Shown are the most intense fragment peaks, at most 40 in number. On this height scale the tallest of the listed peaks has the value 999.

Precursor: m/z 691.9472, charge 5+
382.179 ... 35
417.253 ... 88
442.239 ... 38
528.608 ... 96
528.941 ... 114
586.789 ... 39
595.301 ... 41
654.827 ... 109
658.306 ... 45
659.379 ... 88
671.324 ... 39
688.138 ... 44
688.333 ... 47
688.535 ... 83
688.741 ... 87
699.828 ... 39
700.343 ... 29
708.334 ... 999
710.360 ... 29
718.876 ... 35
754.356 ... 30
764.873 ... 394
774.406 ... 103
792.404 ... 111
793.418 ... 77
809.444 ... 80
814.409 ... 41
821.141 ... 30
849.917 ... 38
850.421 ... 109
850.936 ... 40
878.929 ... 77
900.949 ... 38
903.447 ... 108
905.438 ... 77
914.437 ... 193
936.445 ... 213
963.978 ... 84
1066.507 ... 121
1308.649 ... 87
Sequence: GRLDSELRNMQDLVEDFKNKYEDEINKR isolated at M+1 90%
PTMs: none; Calculated monoisotopic mass: 3453.6947 Da; Share of listed intensity explained: 90%; From protein: Keratin, type II cytoskeletal 5 (KRT5, P13647); Observed mass: 3454.700 Da (M+1 peak); Order not shown by the fragments: G1-D4, S5-E6, L7-M10, Q11-D12, E24-I25, N26-R28
Assignments:
708.334 → b12^2+
764.873 → b13^2+
936.445 → b16^2+
914.437 → y14^2+
1066.507 → y8
528.941 → y12^3+ isotope
792.404 → y12^2+
654.827 → y10^2+
850.421 → y13^2+ isotope
903.447 → y7
774.406 → y6
528.608 → y12^3+
659.379 → y5
417.253 → y3
688.741 → precursor-NH3^5+ 2nd isotope
1308.649 → y10
963.978 → y15^2+
688.535 → precursor-NH3^5+ isotope
878.929 → b15^2+
905.438 → y14-H2O^2+
688.333 → precursor-NH3^5+
658.306 → b6
688.138 → precursor-H2O^5+
814.409 → b14^2+
699.828 → b12-NH3^2+
586.789 → b10^2+
442.239 → b4
849.917 → y13^2+
718.876 → y11^2+
754.356 → b19^3+
710.360 → y11-NH3^2+

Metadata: The sample under study is from Homo sapiens. Experimental condition: material: urine; method: MStern blot, Q Exactive, 75 min gradient, DDA. enzyme=trypsin. Precursors were fragmented using HCD.